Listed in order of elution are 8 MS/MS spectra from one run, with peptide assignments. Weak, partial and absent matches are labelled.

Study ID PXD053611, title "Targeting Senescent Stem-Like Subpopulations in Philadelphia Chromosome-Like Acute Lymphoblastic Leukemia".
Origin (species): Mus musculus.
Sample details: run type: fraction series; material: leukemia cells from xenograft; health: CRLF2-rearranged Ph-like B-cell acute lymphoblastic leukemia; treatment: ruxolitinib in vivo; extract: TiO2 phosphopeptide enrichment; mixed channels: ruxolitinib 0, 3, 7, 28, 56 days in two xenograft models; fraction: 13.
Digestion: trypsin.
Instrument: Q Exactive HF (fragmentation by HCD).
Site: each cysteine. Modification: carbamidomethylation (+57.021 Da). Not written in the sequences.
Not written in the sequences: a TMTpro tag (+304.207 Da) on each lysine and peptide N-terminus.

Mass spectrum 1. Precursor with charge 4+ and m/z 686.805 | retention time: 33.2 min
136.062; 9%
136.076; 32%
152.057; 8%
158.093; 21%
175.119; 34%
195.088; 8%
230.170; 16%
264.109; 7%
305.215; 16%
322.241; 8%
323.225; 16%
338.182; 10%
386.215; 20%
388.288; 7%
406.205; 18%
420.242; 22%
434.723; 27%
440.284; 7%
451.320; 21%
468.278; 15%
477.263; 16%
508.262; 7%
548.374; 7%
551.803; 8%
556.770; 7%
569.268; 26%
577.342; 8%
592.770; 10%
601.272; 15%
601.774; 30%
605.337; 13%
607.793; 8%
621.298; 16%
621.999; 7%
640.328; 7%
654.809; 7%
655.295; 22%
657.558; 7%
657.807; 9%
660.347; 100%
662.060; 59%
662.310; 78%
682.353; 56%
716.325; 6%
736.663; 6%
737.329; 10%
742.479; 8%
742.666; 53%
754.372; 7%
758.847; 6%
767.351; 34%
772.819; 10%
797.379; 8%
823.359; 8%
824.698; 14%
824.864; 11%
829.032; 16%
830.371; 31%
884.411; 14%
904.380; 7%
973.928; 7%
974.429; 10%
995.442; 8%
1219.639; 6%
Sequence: DGYGGSRDSYS[+79.9663]SSRSDLYSSGR at M+1 (0.65); or DGYGGSRDS[+79.9663]YSSSRSDLYSSGR at M+1 (0.25)
Too few site-determining ions to place the modification firmly.
What each peak is for the first candidate: imm Y at 136.076; y1-NH3 at 158.093; y1 at 175.119; tag ion at 305.215; y4 at 406.205; b1 at 420.242; b2 at 477.263; b8++ at 556.770; y5 at 569.268; y11++ at 607.793; b3 at 640.328; p-H3PO4++++ at 662.060; p-H3PO4++++ iso1 at 662.310; y6 at 682.353; b11-H3PO4++ at 716.325; b5 at 754.372; y14-H3PO4++ at 767.351; y13++ at 772.819; y7 at 797.379; y15-H3PO4++ at 824.864; y8 at 884.411

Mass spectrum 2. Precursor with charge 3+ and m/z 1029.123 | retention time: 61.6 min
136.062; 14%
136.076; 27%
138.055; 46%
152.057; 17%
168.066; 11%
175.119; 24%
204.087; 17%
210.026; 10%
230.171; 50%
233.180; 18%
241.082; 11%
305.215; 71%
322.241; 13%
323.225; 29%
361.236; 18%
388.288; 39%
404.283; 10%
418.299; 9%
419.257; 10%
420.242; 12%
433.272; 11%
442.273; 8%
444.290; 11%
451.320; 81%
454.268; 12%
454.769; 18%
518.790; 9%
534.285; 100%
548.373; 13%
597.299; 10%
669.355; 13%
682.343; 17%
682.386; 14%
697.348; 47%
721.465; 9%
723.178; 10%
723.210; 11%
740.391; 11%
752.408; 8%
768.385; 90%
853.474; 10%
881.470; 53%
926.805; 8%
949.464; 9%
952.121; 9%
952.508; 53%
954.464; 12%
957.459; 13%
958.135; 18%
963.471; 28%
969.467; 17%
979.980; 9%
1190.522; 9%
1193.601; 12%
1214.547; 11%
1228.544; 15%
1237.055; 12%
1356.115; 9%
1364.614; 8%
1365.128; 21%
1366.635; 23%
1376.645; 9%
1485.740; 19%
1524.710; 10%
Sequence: GGDYALAPGSQ[+0.9840]S[+79.9663]S[+79.9663]EM[+15.9949]SLRDCKA (0.40); or GGDYALAPGSQSS[+79.9663]EM[+15.9949]S[+79.9663]LRDCKA at M+1 (0.15); or GGDYALAPGSQS[+79.9663]SEM[+15.9949]S[+79.9663]LRDCKA at M+1 (0.10); or GGDYALAPGSQS[+79.9663]S[+79.9663]EM[+15.9949]SLRDCKA at M+1 (0.10); or something else (0.25)
What each peak is for the first candidate: imm Y at 136.076; tag ion at 305.215; b2 at 419.257; b3 at 534.285; a4 at 669.355; y3 at 682.386; b4 at 697.348; a5 at 740.391; b5 at 768.385; a6 at 853.474; b6 at 881.470; b7 at 952.508

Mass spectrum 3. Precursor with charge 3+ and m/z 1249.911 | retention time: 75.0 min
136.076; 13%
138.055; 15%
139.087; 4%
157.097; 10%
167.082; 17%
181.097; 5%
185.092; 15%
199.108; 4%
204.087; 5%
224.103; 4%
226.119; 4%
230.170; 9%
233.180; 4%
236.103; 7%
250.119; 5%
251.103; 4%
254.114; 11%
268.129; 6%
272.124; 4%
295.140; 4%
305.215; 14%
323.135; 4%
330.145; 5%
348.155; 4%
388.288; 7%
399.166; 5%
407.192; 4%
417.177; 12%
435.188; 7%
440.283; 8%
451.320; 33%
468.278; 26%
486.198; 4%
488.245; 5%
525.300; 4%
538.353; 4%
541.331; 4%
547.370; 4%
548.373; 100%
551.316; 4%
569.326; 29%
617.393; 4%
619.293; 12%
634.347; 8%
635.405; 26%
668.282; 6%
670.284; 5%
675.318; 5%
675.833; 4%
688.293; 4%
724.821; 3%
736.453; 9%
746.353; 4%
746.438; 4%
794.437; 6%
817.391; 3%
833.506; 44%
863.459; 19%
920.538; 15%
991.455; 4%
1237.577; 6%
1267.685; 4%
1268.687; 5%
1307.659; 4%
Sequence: YTPQS[+79.9663]PTYTPSSPSYS[+79.9663]PSSPSYSPTSPK at M+1 (0.20); or YTPQS[+79.9663]PTYTPSS[+79.9663]PSYSPSSPSYSPTSPK at M+1 (0.15); or YTPQS[+79.9663]PTYTPSSPSYSPSS[+79.9663]PSYSPTSPK at M+1 (0.15); or YTPQS[+79.9663]PTYT[+79.9663]PSSPSYSPSSPSYSPTSPK at M+1 (0.15); or something else (0.35)
Too few site-determining ions to place the modification firmly.
What each peak is for the first candidate: imm Y at 136.076; int(PS-CO) at 157.097; int(PS-H2O) at 167.082; int(TP-H2O) at 181.097; int(PS) at 185.092; int(TP) at 199.108; int(PQ) at 226.119; int(SY) at 251.103; int(PSS-H2O) at 254.114; int(PSS) at 272.124; tag ion at 305.215; int(PSY-H2O) at 330.145; int(PSY) at 348.155; int(SPSY) at 435.188; a1 at 440.283; y1 at 451.320; b1 at 468.278; a2 at 541.331; y2 at 548.373; b2-H2O at 551.316; b2 at 569.326; y3-H2O at 617.393; y9++ at 634.347; y3 at 635.405; y4 at 736.453; b4 at 794.437; y5 at 833.506; b5-H3PO4 at 863.459; y6 at 920.538; y9 at 1267.685; y9 iso1 at 1268.687

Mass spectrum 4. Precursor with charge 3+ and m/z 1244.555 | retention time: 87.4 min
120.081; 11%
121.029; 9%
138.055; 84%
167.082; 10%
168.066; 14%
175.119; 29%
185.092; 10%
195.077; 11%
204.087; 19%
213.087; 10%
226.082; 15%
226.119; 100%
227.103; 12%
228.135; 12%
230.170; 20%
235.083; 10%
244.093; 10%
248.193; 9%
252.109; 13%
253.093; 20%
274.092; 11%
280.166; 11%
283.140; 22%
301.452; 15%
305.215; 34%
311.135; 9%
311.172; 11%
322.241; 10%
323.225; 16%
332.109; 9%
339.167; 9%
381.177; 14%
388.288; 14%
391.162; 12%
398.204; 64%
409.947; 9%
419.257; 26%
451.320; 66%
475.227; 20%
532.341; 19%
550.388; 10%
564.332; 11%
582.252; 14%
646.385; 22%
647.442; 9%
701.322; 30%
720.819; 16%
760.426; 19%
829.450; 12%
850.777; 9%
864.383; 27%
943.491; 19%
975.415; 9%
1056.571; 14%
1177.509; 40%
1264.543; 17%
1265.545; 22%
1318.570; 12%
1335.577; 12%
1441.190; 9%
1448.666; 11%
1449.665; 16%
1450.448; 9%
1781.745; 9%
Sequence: NLNNS[+79.9663]NLFSPVN[+0.9840]HDSEDLASPSEYPENGER at M+1 (0.85); or NLNNS[+79.9663]NLFSPVNHDSEDLASPSEYPENGER at M+2 (0.05)
Either deamidation, or the instrument picked a heavier isotope.
Modifications: phosphorylation on S5 and deamidation on N12
Backbone bonds with an ion: 12 of 29
Protein match: Nuclear pore complex protein Nup98-Nup96 (Nup98, Q6PFD9)
Location: 604-633
What each peak is for the first candidate: imm F at 120.081; y1 at 175.119; tag ion at 305.215; int(DSE) at 332.109; b1 at 419.257; y4 at 475.227; b2 at 532.341; b3 at 646.385; y6 at 701.322; b4 at 760.426; b5-H3PO4 at 829.450; y7 at 864.383; b6-H3PO4 at 943.491; y8-H2O at 975.415; b7-H3PO4 at 1056.571; y10 at 1177.509; y11 at 1264.543; y11 iso1 at 1265.545; y12 at 1335.577; y13 at 1448.666; y13 iso1 at 1449.665

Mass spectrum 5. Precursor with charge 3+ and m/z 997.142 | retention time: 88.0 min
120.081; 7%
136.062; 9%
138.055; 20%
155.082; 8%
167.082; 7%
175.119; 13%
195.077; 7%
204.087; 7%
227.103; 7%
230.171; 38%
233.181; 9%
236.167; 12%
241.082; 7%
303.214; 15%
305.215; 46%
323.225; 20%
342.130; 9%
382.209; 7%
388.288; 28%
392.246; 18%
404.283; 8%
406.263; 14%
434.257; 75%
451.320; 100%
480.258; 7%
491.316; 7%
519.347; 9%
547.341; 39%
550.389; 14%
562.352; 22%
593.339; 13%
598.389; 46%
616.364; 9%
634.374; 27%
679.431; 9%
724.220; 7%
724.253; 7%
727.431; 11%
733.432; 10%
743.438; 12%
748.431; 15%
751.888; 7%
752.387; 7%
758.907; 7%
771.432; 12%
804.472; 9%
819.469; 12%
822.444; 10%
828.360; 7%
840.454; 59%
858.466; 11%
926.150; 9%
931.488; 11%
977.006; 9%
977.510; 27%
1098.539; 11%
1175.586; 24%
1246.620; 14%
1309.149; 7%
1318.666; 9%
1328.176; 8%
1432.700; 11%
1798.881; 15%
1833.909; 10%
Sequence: ELSHS[+79.9663]PPRENS[+79.9663]FESSLEFK at M+1 (0.30); or ELSHS[+79.9663]PPRENSFES[+79.9663]SLEFK at M+1 (0.25); or ELSHS[+79.9663]PPRENSFESS[+79.9663]LEFK at M+1 (0.15); or ELSHSPPRENSFES[+79.9663]S[+79.9663]LEFK at M+1 (0.10); or something else (0.20)
Too few site-determining ions to place the modification firmly.
Protein match: Serine/arginine repetitive matrix protein 2 (Srrm2, Q8BTI8)
Location: 1274-1292
What each peak is for the first candidate: imm F at 120.081; tag ion at 305.215; a1 at 406.263; b1 at 434.257; y1 at 451.320; int(PPRE) at 480.258; a2 at 519.347; b2 at 547.341; y2 at 598.389; b3-H2O at 616.364; b3 at 634.374; y3 at 727.431; a4 at 743.438; b4 at 771.432; b5-H3PO4 at 840.454; y14-H3PO4++ at 977.006; y14-H3PO4++ iso1 at 977.510

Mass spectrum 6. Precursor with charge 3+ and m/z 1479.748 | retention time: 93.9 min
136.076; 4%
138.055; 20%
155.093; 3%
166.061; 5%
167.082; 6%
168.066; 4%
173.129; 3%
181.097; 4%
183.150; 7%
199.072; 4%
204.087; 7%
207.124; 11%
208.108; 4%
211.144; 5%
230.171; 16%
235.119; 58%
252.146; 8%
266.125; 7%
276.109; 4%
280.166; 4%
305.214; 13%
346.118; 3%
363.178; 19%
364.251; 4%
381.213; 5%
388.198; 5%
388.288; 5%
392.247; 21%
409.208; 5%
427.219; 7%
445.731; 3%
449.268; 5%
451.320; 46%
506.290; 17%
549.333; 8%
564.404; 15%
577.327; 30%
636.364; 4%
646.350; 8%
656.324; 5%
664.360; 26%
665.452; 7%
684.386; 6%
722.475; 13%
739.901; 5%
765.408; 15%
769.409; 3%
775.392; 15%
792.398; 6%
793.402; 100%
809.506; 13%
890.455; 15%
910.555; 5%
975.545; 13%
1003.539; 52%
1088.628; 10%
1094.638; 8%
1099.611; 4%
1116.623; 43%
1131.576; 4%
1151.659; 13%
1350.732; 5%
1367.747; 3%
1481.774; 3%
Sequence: SGGASEPLLPHQPSLETQLYCGQAEGGSEGPSTSGTLK at M+1 (0.98)
Modifications: only the fixed ones
Backbone bonds with an ion: 21 of 37
Protein match: Band 3 anion transport protein (Slc4a1, P04919)
Location: 195-232
What each peak is: imm Y at 136.076; int(PL-CO) at 183.150; int(PH-CO) at 207.124; int(PL) at 211.144; int(PH) at 235.119; int(HQ) at 266.125; tag ion at 305.214; int(CGQ) at 346.118; int(PHQ) at 363.178; a1 at 364.251; b1 at 392.247; int(SEPL) at 427.219; b2 at 449.268; y1 at 451.320; b3 at 506.290; a4 at 549.333; y2 at 564.404; b4 at 577.327; a5 at 636.364; b5-H2O at 646.350; int(PSLETQ) at 656.324; b5 at 664.360; y3 at 665.452; y4 at 722.475; b12++ at 739.901; a6 at 765.408; b6-H2O at 775.392; b6 at 793.402; y5 at 809.506; b7 at 890.455; y6 at 910.555; a8 at 975.545; b8 at 1003.539; a9 at 1088.628; y8 at 1094.638; b9 at 1116.623; y9 at 1151.659; b11 at 1350.732; y11 at 1367.747; y13 at 1481.774

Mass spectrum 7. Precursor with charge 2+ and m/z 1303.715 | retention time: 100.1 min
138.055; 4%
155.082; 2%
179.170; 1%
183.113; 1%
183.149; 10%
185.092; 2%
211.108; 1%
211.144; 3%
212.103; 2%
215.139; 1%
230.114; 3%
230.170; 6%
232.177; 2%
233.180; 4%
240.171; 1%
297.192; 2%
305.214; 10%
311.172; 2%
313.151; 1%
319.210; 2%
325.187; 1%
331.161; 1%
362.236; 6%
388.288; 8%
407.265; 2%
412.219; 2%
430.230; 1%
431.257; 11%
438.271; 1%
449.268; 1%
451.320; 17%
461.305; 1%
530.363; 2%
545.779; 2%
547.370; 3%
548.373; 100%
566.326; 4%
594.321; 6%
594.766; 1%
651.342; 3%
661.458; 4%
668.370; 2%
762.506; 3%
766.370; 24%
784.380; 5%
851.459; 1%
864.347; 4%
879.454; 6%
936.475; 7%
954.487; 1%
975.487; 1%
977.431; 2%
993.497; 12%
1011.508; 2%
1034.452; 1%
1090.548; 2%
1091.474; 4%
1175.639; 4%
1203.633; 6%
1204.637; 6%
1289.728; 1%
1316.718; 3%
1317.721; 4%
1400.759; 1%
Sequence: GS[+79.9663]YGDLGGPIITTQVTIPK at M+1 (0.98)
Modifications: phosphorylation on S2
Backbone bonds with an ion: 9 of 18
Protein match: Heterogeneous nuclear ribonucleoprotein K (Hnrnpk, P61979)
Location: 378-396
What each peak is: int(GP) at 155.082; int(PI-CO) at 183.149; int(PI) at 211.144; int(GGP) at 212.103; int(IT) at 215.139; int(TQ) at 230.114; tag ion at 305.214; int(TTQ-H2O) at 313.151; int(LGGP) at 325.187; int(TTQ) at 331.161; b1 at 362.236; int(TTQV) at 430.230; b2-H3PO4 at 431.257; y1 at 451.320; y2-H2O at 530.363; y2 at 548.373; b3-H3PO4 at 594.321; b4-H3PO4 at 651.342; y3 at 661.458; y4 at 762.506; b5-H3PO4 at 766.370; b5 at 864.347; b6-H3PO4 at 879.454; b7-H3PO4 at 936.475; b6 at 977.431; b8-H3PO4 at 993.497; b7 at 1034.452; b9-H3PO4 at 1090.548; b8 at 1091.474; b10-H3PO4 at 1203.633; b10-H3PO4 iso1 at 1204.637; b11-H3PO4 at 1316.718; b11-H3PO4 iso1 at 1317.721

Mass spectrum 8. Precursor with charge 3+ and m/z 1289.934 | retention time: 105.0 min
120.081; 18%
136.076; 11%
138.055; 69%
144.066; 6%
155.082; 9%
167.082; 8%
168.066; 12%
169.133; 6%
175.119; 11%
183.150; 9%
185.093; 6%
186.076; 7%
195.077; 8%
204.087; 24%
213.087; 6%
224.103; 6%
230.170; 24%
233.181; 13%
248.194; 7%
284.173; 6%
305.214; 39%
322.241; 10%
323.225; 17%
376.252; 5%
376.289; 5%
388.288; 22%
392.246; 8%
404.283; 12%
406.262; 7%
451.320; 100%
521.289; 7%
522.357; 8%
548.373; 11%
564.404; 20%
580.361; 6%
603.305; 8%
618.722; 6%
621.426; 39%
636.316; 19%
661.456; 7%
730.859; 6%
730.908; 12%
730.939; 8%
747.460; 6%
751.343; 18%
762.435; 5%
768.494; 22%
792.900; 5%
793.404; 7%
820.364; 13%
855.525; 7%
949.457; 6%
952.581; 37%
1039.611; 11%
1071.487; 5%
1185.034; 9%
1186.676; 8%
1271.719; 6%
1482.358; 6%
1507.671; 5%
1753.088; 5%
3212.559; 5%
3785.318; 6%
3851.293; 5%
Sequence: SEDDS[+79.9663]AKFDS[+79.9663]N[+0.9840]EEDTASVFAPSFGLK at M+1 (0.45); or SEDDS[+79.9663]AKFDSNEEDTAS[+79.9663]VFAPSFGLK at M+2 (0.15); or SEDDS[+79.9663]AKFDS[+79.9663]NEEDTASVFAPSFGLK at M+2 (0.15); or SEDDS[+79.9663]AKFDSNEEDT[+79.9663]ASVFAPSFGLK at M+2 (0.10)
Protein match: DNA topoisomerase 2-beta (Top2b, Q64511)
Location: 1444-1469
What each peak is for the first candidate: imm F at 120.081; tag ion at 305.214; b1 at 392.246; y1 at 451.320; b2 at 521.289; y2 at 564.404; y3 at 621.426; b3 at 636.316; b4 at 751.343; y4 at 768.494; b9-H3PO4++ at 793.404; b5-H3PO4 at 820.364; y5 at 855.525; y6 at 952.581